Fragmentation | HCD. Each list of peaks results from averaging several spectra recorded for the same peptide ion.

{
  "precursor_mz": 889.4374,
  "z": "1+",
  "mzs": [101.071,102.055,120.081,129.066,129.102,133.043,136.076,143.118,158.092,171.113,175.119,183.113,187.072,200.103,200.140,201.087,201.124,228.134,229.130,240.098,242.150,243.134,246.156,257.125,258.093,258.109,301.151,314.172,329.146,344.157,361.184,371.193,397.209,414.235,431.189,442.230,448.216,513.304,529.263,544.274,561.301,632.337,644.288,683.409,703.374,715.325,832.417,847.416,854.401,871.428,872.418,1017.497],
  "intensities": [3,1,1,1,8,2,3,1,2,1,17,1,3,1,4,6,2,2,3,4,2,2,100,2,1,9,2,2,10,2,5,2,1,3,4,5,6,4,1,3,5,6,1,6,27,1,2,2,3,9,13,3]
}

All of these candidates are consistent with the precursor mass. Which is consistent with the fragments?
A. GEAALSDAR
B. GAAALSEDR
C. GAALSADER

A
Matched b and y fragment ions: 15 for A, 5 for B and 5 for C.

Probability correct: 0.99
Marked peaks: y1 = 175.12, y2 = 246.16, y3 = 361.18, y4 = 448.22, y5 = 561.30, y6 = 632.34, y7 = 703.37, y8 = 832.42, b2 = 187.07, b3 = 258.11, b4 = 329.15, b5 = 442.23, b6 = 529.26, b7 = 644.29, b8 = 715.33, y4-17 = 431.19, y5-17 = 544.27, a4 = 301.15, a5 = 414.24, prec-18 = 871.43, prec-17 = 872.42, internal LS-18 = 183.11, internal EA = 201.09, internal LS = 201.12, immonium E = 102.06